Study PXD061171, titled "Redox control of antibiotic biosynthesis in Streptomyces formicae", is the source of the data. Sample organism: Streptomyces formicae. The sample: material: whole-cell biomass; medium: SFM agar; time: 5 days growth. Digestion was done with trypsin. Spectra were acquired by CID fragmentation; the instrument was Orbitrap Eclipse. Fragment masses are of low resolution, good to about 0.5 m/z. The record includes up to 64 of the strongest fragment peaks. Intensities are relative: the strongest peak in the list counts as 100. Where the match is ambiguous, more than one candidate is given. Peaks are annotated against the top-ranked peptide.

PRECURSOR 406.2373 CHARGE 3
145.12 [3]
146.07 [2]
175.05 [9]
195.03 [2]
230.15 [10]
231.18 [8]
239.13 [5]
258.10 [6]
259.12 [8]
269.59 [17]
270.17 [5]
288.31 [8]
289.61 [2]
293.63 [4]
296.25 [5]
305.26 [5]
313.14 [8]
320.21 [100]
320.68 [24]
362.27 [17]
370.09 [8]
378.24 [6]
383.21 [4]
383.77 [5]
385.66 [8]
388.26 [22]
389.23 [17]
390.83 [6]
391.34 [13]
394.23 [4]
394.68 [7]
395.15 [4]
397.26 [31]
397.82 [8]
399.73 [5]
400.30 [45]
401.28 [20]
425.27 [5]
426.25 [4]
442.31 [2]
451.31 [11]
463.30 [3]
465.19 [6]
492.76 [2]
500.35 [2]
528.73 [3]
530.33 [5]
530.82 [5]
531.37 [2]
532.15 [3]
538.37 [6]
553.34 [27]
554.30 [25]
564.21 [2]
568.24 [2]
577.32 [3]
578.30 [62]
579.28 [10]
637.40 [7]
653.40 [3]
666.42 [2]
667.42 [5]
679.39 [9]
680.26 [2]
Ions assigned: 175.05 is y1; 269.59 is y4^2; 288.31 is y2; 320.21 is y5^2; 400.30 is p-H2O^3; 401.28 is y3; 463.30 is b2; 538.37 is y4; 578.30 is b3; 579.28 is b3+i; 679.39 is b4; 680.26 is b4+i
What it could be:
  [TMTpro]-SADTHLLR 0.99
Error: +0.4 ppm
Bond coverage: 6 of 7
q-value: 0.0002
Protein match: L-cysteine desulfhydrase Cds1 (cds1, A0ABY3WN35)
Residues: 37-44
Observed mass: 1215.690 Da
Order taken from the database: S1-A2